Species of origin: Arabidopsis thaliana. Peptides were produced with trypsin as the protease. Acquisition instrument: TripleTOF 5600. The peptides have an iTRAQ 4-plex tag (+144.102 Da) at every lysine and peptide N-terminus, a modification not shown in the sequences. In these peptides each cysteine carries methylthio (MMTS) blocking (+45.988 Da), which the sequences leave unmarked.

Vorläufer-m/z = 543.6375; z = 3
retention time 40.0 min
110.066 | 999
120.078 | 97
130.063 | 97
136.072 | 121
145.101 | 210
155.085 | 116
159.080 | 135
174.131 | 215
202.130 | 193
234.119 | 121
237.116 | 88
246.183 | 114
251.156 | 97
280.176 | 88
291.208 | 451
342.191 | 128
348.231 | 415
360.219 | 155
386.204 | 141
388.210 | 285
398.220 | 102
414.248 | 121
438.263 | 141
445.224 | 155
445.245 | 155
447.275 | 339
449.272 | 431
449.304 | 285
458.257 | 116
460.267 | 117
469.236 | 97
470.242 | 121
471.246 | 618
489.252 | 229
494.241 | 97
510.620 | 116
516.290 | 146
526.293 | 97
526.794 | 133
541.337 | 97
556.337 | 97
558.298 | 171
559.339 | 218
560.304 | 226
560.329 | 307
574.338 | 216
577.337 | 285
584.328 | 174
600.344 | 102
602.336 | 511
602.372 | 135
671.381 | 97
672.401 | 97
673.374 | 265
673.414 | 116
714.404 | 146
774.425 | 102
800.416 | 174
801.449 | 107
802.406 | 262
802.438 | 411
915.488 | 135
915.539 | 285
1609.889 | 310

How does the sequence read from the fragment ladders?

The precursor m/z of 543.6375 at charge 3+ translates to a neutral mass of 1627.891 Da.

Start at 19.018 (water plus a proton) and follow the y series from the C-terminus:
y1 291.208: +272.190 = K(+144.10)
y2 348.231: +57.023 = G
y3 449.272: +101.041 = T
y4 577.337: +128.065 = Q
y5 714.404: +137.067 = H
End of the y ladder to MH+: 914.49 = a gap that this step does not resolve

The b ions, taken from the N-terminus, build up from a proton (1.007):
b1 202.130: +201.123 = G with the terminal +144.10
b2 388.210: +186.080 = W
b3 489.252: +101.042 = T
b4 602.336: +113.084 = L/I
b5 673.374: +71.038 = A
b6 802.406: +129.032 = E
b7 915.488: +113.082 = L/I

The matching peptide is GWTLAELHQTGK; 1627.893 Da is its calculated mass. Note that the steps do not separate L from I.

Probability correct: 99%
Peak annotations:
202.130 b1
291.208 y1
348.231 y2
360.219 a2
388.210 b2
414.248 y6 2+
449.272 y3
470.242 y7-NH3 2+
471.246 b3-H2O
489.252 b3
526.794 b8 2+
559.339 y4-H2O
560.304 y4-NH3
577.337 y4
584.328 b4-H2O
602.336 b4
673.374 b5
714.404 y5
774.425 a6
802.406 b6
915.488 b7